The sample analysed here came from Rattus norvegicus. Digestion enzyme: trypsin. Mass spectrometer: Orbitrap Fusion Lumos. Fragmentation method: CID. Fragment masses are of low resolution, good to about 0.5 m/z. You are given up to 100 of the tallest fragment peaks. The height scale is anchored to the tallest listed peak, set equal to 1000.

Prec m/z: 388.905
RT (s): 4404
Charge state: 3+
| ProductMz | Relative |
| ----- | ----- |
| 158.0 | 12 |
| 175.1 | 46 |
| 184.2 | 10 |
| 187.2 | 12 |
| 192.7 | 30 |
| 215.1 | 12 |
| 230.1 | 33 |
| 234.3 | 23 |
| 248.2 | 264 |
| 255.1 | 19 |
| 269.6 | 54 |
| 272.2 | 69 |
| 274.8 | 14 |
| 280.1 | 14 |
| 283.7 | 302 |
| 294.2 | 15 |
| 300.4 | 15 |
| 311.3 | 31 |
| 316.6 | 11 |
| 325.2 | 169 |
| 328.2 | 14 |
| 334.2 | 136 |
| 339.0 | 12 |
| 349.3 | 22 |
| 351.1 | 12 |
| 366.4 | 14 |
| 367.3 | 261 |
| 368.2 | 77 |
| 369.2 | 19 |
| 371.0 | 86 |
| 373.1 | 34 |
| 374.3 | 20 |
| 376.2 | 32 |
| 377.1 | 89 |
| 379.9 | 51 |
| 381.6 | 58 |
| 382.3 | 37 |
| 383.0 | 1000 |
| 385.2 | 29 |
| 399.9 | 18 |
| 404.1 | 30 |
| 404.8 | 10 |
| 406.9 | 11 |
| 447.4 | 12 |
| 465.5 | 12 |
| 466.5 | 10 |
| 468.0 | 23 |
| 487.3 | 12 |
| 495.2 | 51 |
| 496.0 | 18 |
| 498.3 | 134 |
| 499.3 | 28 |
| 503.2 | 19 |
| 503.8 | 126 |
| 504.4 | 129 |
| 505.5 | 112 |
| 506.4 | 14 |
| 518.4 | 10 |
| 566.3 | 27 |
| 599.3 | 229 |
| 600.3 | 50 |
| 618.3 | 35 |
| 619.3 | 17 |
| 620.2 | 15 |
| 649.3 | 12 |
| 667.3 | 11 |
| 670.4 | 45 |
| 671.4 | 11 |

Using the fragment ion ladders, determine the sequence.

The precursor m/z of 388.905 at charge 3+ translates to a neutral mass of 1163.693 Da.

The y ladder begins at 19.018 (water plus a proton) and is read from the C-terminus:
y1 175.1: +156.1 = R
y2 272.2: +97.1 = P
y3 385.2: +113.0 = L/I
y4 498.3: +113.1 = L/I
y5 599.3: +101.0 = T
y6 670.4: +71.1 = A
Intact peptide (MH+) less the final y ion: 494.3 = tentatively H + Q, after taking off the terminal +229.16, order unknown

b ladder as read from the N-terminus, with a proton (1.007) as the base:
b1 367.3: +366.3 = H with the terminal +229.16
b2 495.2: +127.9 = Q
b3 566.3: +71.1 = A

Peptide matched to the spectrum: [TMT6plex]-HQATILPR, computed mass 1163.698 Da. The steps do not tell L from I, so the letters chosen there are not shown by the ladders.

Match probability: 99%
Fragment annotation: {"175.1": "y1", "248.2": "b2++", "272.2": "y2", "283.7": "b3++", "325.2": "b4-H2O++", "334.2": "b4++", "367.3": "b1", "383.0": "parent-H2O+++", "385.2": "y3", "495.2": "b2", "498.3": "y4", "499.3": "y4 M+1", "566.3": "b3", "599.3": "y5", "600.3": "y5 M+1", "670.4": "y6", "671.4": "y6 M+1"}